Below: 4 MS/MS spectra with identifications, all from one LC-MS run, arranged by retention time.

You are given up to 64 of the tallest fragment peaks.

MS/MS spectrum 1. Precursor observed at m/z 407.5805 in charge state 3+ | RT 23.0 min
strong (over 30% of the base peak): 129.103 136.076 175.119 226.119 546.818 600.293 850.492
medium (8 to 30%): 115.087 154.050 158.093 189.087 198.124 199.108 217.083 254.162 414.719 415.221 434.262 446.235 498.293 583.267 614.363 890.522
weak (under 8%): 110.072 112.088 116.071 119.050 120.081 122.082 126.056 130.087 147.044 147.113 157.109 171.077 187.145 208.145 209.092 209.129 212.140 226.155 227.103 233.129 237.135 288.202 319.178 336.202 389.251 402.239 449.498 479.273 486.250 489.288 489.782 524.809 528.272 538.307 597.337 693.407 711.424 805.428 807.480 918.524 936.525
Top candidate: KPQPRPQTLR
How sure: confident
Modified residues: none
From protein: Dual specificity tyrosine-phosphorylation-regulated kinase 4 (DYRK4, Q9NR20)
Taxon: Homo sapiens
Annotated peaks: 112.088 = imm(R-NH3), 157.109 = y1-H2O, 158.093 = y1-NH3, 175.119 = y1, 198.124 = int. PQ-CO, 208.145 = b2-H2O, 209.129 = b2-NH3, 226.119 = int. PQ, 226.155 = b2, 254.162 = int. PR, 288.202 = y2, 336.202 = b3-H2O, 389.251 = y3, 434.262 = y7^2+, 479.273 = int. PQPR, 489.288 = y8-H2O^2+, 489.782 = y8-NH3^2+, 498.293 = y8^2+, 538.307 = y9-NH3^2+, 546.818 = y9^2+, 597.337 = y5-NH3, 614.363 = y5, 693.407 = int. PRPQTL, 850.492 = y7-NH3

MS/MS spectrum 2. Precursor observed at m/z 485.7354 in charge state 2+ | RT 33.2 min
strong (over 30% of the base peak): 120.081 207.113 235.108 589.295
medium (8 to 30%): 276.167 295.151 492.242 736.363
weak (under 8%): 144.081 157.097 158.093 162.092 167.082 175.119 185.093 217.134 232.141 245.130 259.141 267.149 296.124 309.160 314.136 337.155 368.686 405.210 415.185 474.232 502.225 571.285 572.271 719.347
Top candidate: SFFPSETR
How sure: confident
Modified residues: none
From protein: Dual specificity tyrosine-phosphorylation-regulated kinase 4 (DYRK4, Q9NR20)
Taxon: Homo sapiens
Annotated peaks: 120.081 = imm(F), 157.097 = int. PS-CO, 158.093 = y1-NH3, 167.082 = int. PS-H2O, 175.119 = y1, 185.093 = int. PS, 207.113 = a2, 217.134 = int. FP-CO, 235.108 = b2, 245.130 = int. FP, 259.141 = y2-NH3, 276.167 = y2, 295.151 = y5^2+, 296.124 = int. PSE-H2O, 314.136 = int. PSE, 368.686 = y6^2+, 405.210 = y3, 415.185 = int. PSET, 474.232 = y4-H2O, 492.242 = y4, 571.285 = y5-H2O, 572.271 = y5-NH3, 589.295 = y5, 736.363 = y6

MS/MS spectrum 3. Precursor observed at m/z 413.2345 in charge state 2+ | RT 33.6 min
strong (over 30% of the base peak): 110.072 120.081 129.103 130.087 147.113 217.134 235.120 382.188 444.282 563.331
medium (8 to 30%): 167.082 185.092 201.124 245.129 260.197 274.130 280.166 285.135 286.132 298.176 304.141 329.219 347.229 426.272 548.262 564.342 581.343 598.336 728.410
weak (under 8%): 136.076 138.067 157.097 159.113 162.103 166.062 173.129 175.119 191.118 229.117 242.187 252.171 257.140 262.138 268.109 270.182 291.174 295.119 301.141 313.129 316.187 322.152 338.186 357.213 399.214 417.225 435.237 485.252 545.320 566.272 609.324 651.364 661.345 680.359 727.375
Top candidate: PFHPSIK
How sure: confident
Modified residues: none
From protein: Dual specificity tyrosine-phosphorylation-regulated kinase 4 (DYRK4, Q9NR20)
Taxon: Homo sapiens
Annotated peaks: 110.072 = imm(H), 120.081 = imm(F), 129.103 = y1-H2O, 130.087 = y1-NH3, 147.113 = y1, 157.097 = int. PS-CO, 167.082 = int. PS-H2O, 173.129 = int. SI-CO, 185.092 = int. PS, 201.124 = int. SI, 217.134 = a2, 235.120 = int. HP, 242.187 = y2-H2O, 245.129 = b2, 257.140 = int. FH-CO, 260.197 = y2, 280.166 = int. PSI-H2O, 285.135 = int. FH, 291.174 = y5^2+, 298.176 = int. PSI, 304.141 = int. HPS-H2O, 322.152 = int. HPS, 329.219 = y3-H2O, 347.229 = y3, 382.188 = b3, 426.272 = y4-H2O, 435.237 = int. HPSI, 444.282 = y4, 548.262 = b5-H2O, 563.331 = y5-H2O, 566.272 = b5, 581.343 = y5, 661.345 = b6-H2O, 728.410 = y6

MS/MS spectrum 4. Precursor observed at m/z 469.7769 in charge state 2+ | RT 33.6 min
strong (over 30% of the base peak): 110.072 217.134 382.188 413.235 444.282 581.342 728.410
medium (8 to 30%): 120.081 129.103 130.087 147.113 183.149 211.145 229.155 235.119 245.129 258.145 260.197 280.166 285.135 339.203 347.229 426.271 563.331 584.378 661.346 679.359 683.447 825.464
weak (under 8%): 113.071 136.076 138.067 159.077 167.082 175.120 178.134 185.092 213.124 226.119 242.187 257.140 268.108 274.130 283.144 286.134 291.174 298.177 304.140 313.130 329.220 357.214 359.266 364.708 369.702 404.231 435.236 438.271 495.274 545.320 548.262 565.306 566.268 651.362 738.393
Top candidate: IPFHPSIK
How sure: confident
Modified residues: none
From protein: Dual specificity tyrosine-phosphorylation-regulated kinase 4 (DYRK4, Q9NR20)
Taxon: Homo sapiens
Annotated peaks: 110.072 = imm(H), 120.081 = imm(F), 129.103 = y1-H2O, 130.087 = y1-NH3, 147.113 = y1, 167.082 = int. PS-H2O, 183.149 = a2, 185.092 = int. PS, 211.145 = b2, 217.134 = int. PF-CO, 235.119 = int. HP, 242.187 = y2-H2O, 245.129 = int. PF, 257.140 = int. FH-CO, 260.197 = y2, 280.166 = int. PSI-H2O, 285.135 = int. FH, 291.174 = y5^2+, 298.177 = int. PSI, 329.220 = y3-H2O, 347.229 = y3, 364.708 = y6^2+, 382.188 = int. PFH, 404.231 = y7-H2O^2+, 413.235 = y7^2+, 426.271 = y4-H2O, 435.236 = int. HPSI, 444.282 = y4, 495.274 = b4, 563.331 = y5-H2O, 581.342 = y5, 651.362 = a6, 661.346 = b6-H2O, 679.359 = b6, 728.410 = y6, 825.464 = y7

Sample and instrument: Sampled organism(s): Homo sapiens. Spectra were acquired by HCD fragmentation.